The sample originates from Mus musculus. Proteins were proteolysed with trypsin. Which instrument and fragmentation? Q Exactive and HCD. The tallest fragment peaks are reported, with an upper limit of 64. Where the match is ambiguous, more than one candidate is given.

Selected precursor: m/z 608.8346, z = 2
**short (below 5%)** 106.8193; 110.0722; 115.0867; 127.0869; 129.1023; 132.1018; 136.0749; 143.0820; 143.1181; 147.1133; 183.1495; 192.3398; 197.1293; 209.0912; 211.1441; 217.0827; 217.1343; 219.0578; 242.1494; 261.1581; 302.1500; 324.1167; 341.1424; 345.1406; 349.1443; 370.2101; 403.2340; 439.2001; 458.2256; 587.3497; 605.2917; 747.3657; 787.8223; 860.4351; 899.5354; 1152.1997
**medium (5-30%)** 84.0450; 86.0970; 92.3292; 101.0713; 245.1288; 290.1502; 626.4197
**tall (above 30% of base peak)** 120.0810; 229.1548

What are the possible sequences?
AAFLSEQLQPL
Chance of being right: 99%
Could also be: -

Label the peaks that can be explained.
{"84.0450": "E-H2O immonium", "86.0970": "L/I immonium", "101.0713": "Q immonium", "115.0867": "a2", "120.0810": "F immonium", "132.1018": "y1", "143.0820": "b2", "211.1441": "y2-H2O", "217.0827": "int SE", "229.1548": "y2", "242.1494": "int QL", "261.1581": "int FL", "290.1502": "b3", "345.1406": "int SEQ", "370.2101": "int QLQ", "403.2340": "b4", "458.2256": "int LSEQ", "747.3657": "b7"}

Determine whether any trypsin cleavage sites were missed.
None were missed.

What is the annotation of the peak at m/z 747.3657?
The peak at m/z 747.3657 comes from b7, that is, the first 7 residues (AAFLSEQ), charge 1+.

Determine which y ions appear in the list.
y1 and y2.